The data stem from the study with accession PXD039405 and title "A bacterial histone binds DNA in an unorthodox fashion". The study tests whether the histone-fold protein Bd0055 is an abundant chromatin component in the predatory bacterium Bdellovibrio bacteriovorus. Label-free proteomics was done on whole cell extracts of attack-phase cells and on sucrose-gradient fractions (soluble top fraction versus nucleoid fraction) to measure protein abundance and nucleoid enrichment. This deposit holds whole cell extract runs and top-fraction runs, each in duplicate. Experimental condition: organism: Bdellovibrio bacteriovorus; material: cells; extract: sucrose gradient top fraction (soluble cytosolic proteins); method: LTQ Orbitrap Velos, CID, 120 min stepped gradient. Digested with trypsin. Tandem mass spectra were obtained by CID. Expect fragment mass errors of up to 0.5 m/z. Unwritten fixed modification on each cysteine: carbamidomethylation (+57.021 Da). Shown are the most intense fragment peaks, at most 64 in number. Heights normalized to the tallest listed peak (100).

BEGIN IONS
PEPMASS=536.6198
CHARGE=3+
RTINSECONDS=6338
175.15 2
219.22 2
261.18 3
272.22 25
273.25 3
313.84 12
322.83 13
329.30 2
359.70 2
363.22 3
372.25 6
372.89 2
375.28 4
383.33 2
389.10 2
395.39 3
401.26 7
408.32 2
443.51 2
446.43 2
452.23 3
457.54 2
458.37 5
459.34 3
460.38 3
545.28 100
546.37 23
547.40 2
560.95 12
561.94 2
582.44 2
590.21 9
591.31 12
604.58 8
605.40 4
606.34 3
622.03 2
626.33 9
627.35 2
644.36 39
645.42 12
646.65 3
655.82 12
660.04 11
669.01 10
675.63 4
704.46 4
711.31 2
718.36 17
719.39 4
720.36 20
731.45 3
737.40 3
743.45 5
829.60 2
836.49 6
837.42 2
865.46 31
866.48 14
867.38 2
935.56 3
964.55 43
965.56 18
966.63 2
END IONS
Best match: KAEEFLFVVGSEPR [0.99]
Mods: none
Elemental formula: C74H114N18O22
Precursor mass error: +1.3 ppm
Bond coverage: 10 of 13
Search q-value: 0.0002
What each peak is:
175.15: y1
272.22: y2
322.83: y6^2+
329.30: b3
359.70: b6^2+
372.25: y7^2+
383.33: y3-18
401.26: y3
458.37: b4
545.28: y5
546.37: y5 M+1
560.95: b10^2+
626.33: y6-18
644.36: y6
645.42: y6 M+1
660.04: b12-18^2+
669.01: b12^2+
718.36: b6
719.39: b6 M+1
743.45: y7
865.46: b7
866.48: b7 M+1
964.55: b8
965.56: b8 M+1